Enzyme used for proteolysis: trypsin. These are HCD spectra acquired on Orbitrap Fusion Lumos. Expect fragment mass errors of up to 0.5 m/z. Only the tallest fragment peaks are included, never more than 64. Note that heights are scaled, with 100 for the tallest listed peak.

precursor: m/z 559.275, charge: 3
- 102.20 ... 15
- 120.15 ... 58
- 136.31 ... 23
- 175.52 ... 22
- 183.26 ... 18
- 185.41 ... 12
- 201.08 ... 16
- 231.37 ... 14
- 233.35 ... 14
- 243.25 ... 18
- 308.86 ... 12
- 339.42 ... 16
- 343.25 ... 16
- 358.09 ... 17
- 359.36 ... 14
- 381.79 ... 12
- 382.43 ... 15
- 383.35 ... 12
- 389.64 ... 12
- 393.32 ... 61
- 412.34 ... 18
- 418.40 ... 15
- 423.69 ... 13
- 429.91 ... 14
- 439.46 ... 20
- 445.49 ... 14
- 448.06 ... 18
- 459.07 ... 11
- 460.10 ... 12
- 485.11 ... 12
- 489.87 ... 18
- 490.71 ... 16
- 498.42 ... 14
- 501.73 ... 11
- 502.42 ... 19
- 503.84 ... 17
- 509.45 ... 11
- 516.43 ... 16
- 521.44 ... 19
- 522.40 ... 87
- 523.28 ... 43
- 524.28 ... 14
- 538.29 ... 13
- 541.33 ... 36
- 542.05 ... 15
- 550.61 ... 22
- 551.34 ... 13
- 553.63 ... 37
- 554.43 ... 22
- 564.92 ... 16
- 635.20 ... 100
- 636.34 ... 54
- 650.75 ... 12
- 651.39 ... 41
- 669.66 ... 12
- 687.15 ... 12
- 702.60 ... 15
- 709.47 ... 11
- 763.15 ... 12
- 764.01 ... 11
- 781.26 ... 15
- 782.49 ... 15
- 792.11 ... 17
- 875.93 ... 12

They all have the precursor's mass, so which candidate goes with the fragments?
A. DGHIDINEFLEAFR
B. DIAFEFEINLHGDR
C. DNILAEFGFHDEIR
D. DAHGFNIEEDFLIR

Chosen: A (DGHIDINEFLEAFR).

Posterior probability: 99%
Fragment assignments:
  393.32 y(3)
  522.40 y(4)
  782.49 y(6)
  781.26 y(13)++
  538.29 b(5)
  651.39 b(6)
  521.44 b(9)++
  553.63 parent-H2O+++
  120.15 immonium F